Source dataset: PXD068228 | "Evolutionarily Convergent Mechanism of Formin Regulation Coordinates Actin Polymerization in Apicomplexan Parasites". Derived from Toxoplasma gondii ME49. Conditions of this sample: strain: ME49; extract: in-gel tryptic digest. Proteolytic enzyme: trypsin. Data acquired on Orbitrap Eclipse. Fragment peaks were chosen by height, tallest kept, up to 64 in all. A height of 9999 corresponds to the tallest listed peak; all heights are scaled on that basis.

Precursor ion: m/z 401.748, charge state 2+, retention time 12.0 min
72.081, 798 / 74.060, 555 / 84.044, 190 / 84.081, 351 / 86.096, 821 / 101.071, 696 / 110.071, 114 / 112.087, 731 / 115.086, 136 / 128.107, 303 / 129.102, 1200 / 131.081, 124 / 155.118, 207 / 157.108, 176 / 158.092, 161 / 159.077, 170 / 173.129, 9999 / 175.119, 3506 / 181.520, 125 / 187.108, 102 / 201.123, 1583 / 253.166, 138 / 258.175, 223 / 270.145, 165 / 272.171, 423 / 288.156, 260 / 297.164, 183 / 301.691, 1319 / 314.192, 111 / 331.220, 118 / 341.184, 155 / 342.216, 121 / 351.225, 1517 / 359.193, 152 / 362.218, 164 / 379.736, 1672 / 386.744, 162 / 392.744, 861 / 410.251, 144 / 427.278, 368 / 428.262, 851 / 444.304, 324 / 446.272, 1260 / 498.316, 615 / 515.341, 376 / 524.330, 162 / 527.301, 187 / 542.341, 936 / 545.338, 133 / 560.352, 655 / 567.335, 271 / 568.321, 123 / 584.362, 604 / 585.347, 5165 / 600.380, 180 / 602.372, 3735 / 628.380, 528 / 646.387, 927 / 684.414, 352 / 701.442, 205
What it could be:
* TVSAIRR, 0.99
Cleavages seen: 6 of 6 | Source protein: Nuclear factor NF4 (TGME49_205580, A0A125YNJ5) | Location: 252-258
Peak annotations:
mz,ion
72.081,imm(V)
74.060,a1
86.096,imm(L/I)
112.087,imm(R-NH3)
131.081,int(SA-CO)
157.108,y1-H2O
158.092,y1-NH3
159.077,int(SA)
173.129,a2
175.119,y1
187.108,int(VS)
201.123,b2
258.175,y4 2+
270.145,b3-H2O
288.156,b3
301.691,y5 2+
314.192,y2-NH3
331.220,y2
341.184,b4-H2O
342.216,y6-H2O 2+
351.225,y6 2+
359.193,b4
392.744,p-H2O 2+
427.278,y3-NH3
428.262,int(SAIR)
444.304,y3
498.316,y4-NH3
515.341,y4
584.362,y5-H2O
585.347,y5-NH3
600.380,a6
602.372,y5
628.380,b6
684.414,y6-NH3
701.442,y6